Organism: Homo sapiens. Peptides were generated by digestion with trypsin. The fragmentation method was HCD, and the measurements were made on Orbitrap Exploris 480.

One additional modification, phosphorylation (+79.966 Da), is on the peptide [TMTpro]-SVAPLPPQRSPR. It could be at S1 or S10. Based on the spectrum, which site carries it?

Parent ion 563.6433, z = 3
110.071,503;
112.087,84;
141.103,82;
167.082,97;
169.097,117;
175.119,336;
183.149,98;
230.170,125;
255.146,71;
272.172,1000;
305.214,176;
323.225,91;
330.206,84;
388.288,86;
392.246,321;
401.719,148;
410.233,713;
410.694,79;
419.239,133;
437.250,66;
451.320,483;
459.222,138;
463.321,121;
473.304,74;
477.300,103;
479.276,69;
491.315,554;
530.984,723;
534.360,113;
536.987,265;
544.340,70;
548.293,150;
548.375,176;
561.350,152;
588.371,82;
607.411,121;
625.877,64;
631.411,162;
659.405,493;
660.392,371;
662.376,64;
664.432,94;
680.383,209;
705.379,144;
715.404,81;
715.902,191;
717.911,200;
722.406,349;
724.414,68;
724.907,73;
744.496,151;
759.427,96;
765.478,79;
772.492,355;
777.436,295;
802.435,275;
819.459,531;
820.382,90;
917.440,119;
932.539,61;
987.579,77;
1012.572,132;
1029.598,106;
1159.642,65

The site that agrees with b2 at 491.315, b4 at 659.405 and b5 at 772.492 is S10 and not S1. The location is S10: [TMTpro]-SVAPLPPQRS[Phospho]PR.

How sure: near certain
Identified fragments: 175.119 y1, 272.172 y2, 820.382 y6, 410.694 y6²⁺, 917.440 y7, 459.222 y7²⁺, 392.246 b1, 491.315 b2, 659.405 b4, 772.492 b5, 625.877 b9²⁺, 255.146 y2-NH3, 722.406 y6-H3PO4, 819.459 y7-H3PO4, 410.233 y7-H3PO4²⁺, 932.539 y8-H3PO4, 1029.598 y9-H3PO4, 473.304 b2-H2O, 544.340 b3-H2O, 660.392 b10-H3PO4²⁺, 463.321 a2, 534.360 a3, 631.411 a4, 744.496 a5, 530.984 prec-H3PO4³⁺, 141.103 int AP-CO, 169.097 int AP, 479.276 int PPQR, 112.087 Imm-R-NH3, 305.214 tag ion